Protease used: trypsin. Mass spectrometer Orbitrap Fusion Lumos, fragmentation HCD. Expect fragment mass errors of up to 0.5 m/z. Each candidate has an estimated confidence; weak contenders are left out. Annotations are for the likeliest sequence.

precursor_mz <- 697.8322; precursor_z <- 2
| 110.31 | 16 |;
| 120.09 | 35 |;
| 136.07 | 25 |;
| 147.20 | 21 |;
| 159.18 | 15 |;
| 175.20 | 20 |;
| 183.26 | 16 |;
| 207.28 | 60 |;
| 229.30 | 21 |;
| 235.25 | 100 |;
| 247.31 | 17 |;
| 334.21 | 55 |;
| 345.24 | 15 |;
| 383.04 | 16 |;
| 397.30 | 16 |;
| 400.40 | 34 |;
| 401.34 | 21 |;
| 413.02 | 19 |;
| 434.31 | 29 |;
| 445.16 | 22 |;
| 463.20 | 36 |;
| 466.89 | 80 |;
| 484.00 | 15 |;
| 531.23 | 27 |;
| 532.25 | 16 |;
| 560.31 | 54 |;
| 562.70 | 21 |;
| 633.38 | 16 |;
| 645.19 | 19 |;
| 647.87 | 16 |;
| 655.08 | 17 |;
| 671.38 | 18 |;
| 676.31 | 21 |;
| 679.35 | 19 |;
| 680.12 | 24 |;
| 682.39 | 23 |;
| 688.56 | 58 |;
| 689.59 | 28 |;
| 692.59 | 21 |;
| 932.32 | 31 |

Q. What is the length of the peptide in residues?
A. Length: 11 residues.

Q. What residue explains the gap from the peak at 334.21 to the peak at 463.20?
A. It works out to 128.99, which fits glutamate (E) (residue mass 129.04).

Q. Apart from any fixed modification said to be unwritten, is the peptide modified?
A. Yes - carbamidomethylation on C8.

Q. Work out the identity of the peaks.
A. 175.20 (y1 +R) | 400.40 (y3 +PQ) | 688.56 (y5 +QC(cam)) | 932.32 (y7 +PF) | 466.89 (y7(2+)) | 531.23 (y8(2+) +E) | 235.25 (b2 +SF) | 334.21 (b3 +V) | 463.20 (b4 +E) | 671.38 (y5-17) | 445.16 (b4-18) | 207.28 (a2) | 560.31 (y4 or b5) | 120.09 (imm(F)) | 689.59 (y5 iso1)

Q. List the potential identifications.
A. SFVEPFQC(cam)PQR
Conf.: secure, 99%

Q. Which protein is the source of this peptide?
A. Protein shisa-like-2B (Shisal2b, Q9D1Y9), residues 17 to 27.

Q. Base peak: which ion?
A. m/z 235.25 is due to b2, that is, the first 2 residues (SF), charge 1+.

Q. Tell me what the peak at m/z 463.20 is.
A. The peak at m/z 463.20 is assigned to b4, which represents the first 4 residues (SFVE), charge 1+.